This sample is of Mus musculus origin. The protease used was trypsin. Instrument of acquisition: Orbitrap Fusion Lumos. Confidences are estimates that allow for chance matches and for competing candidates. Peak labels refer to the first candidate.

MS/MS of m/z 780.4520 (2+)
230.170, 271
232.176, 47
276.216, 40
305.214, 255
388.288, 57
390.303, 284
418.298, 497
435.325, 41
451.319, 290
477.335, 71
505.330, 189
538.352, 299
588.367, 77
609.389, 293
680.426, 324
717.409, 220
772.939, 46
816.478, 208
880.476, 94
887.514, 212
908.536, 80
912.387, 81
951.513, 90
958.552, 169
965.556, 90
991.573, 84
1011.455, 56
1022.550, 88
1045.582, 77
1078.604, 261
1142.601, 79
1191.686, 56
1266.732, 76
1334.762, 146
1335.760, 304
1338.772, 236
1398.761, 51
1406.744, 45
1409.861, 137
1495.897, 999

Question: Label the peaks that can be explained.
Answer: 451.319 = y1 +K[TMTpro], 538.352 = y2 +S, 609.389 = y3 +A, 680.426 = y4 +A, 908.536 = y6 +EV, 1142.601 = y8 +SM[Oxidation], 418.298 = b1 +[TMTpro]-I, 505.330 = b2 +S, 880.476 = b5 +M[Oxidation]EV, 951.513 = b6 +A, 1022.550 = b7 +A, 991.573 = y7-CH4SO, 1078.604 = y8-CH4SO, 588.367 = b3-CH4SO, 717.409 = b4-CH4SO, 816.478 = b5-CH4SO, 887.514 = b6-CH4SO, 958.552 = b7-CH4SO, 1045.582 = b8-CH4SO, 390.303 = a1, 477.335 = a2, 305.214 = whole tag

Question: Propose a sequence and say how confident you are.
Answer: [TMTpro]-ISM[Oxidation]EVAASK[TMTpro] [near certain, 99%]

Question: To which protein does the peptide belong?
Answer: 1-acyl-sn-glycerol-3-phosphate acyltransferase gamma (Agpat3, Q9D517), residues 187 to 195.

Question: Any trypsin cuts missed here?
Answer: No missed sites.

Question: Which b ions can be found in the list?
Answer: b1, b2, b5, b6 and b7.